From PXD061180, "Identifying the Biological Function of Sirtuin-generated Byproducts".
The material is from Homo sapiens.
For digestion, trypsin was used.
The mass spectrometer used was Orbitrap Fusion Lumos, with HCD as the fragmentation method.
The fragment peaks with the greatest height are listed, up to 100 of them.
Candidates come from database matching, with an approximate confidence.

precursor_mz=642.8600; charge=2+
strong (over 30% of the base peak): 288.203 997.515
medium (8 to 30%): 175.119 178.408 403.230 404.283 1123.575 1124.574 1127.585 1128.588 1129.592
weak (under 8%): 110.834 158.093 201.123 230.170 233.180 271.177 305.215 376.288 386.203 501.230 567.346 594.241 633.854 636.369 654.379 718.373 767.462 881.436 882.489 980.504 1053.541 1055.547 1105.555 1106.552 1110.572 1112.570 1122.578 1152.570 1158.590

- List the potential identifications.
  [+304.2071]-VYSLDDIR
Match confidence: 0.99

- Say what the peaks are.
  y1 175.119
y2 288.203
y3 403.230
y6 718.373
y7 881.436
b1 404.283
b2 567.346
b3 654.379
b4 767.462
b5 882.489
b6 997.515
y1-NH3 158.093
y2-NH3 271.177
y3-NH3 386.203
y4-NH3 501.230
b3-H2O 636.369
a1 376.288
precursor-H2O(2+) 633.854
int(SL) 201.123
whole tag 305.215

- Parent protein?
  DNA replication licensing factor MCM6 (MCM6, Q14566), residues 566 to 573.

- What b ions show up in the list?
  b1, b2, b3, b4, b5 and b6.

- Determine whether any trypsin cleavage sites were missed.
  Count: 0.

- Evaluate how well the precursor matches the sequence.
  The calculated m/z is 642.8596, so the error is +0.7 ppm.